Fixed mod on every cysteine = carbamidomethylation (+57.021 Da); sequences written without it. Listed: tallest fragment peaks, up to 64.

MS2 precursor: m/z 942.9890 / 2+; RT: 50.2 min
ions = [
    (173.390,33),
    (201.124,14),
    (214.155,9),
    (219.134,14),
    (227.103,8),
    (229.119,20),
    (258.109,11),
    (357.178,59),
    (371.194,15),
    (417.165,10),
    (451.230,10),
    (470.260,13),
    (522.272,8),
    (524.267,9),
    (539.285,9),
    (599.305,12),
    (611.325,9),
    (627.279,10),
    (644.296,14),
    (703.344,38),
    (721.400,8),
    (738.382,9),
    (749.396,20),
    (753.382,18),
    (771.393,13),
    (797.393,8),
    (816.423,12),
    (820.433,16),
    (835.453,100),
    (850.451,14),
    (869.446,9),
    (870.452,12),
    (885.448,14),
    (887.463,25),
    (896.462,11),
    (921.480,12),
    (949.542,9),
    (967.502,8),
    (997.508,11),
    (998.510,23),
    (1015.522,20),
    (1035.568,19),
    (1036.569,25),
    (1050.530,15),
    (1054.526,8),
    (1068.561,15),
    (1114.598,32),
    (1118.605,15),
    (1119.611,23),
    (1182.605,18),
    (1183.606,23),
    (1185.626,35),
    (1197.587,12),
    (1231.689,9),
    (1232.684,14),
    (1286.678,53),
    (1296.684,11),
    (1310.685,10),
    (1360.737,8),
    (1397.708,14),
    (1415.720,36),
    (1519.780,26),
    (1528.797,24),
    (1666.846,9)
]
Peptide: VEQLETAVQALHEAFSL (99%)
Modifications: none | Chemical formula: C84H133N21O28 | Monoisotopic mass: 1883.9629 Da | Error: +0.3 ppm | Matched intensity: 50% | Source protein: Aspartokinase (ask, A0A0D8FUD5) | Position in protein: 374-390 | Taxon: Ferrimicrobium acidiphilum | Stretches of unproven order: V1-E2, H12-A14, S16-L17
Fragment ions: y2 = 219.134, y6 = 703.344, y7 = 816.423, y8 = 887.463, y9 = 1015.522, y10 = 1114.598, y11 = 1185.626, y12 = 1286.678, y13 = 1415.720, y14 = 1528.797, b2 = 229.119, b3 = 357.178, b4 = 470.260, b5 = 599.305, b7 = 771.393, b8 = 870.452, b9 = 998.510, b14 = 1519.780, b15 = 1666.846, y8-H2O = 869.446, y9-H2O = 997.508, y13-H2O = 1397.708, b7-H2O = 753.382, a2 = 201.124, int. EQ = 258.109, int. EQL = 371.194, int. ALHE = 451.230
Another precursor seems to contribute: VDTEAQPELAQAFQIM(ox)SIPTLMAFR [z=3] - y4 = 524.267, y7 = 835.453, y9 = 1035.568, y10 = 1182.605

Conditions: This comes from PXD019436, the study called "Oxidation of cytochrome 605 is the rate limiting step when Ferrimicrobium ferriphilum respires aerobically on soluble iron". The analysed material came from Ferrimicrobium acidiphilum DSM 19497. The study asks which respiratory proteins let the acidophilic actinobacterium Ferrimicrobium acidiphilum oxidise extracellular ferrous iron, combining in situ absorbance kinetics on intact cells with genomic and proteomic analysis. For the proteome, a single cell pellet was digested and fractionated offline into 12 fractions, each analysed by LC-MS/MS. Experimental condition: run type: fraction series; strain: DSM 19497; material: cells; fraction: basic reverse phase fraction 03. Protein digestion was performed with trypsin. Acquisition: HCD on Orbitrap Fusion.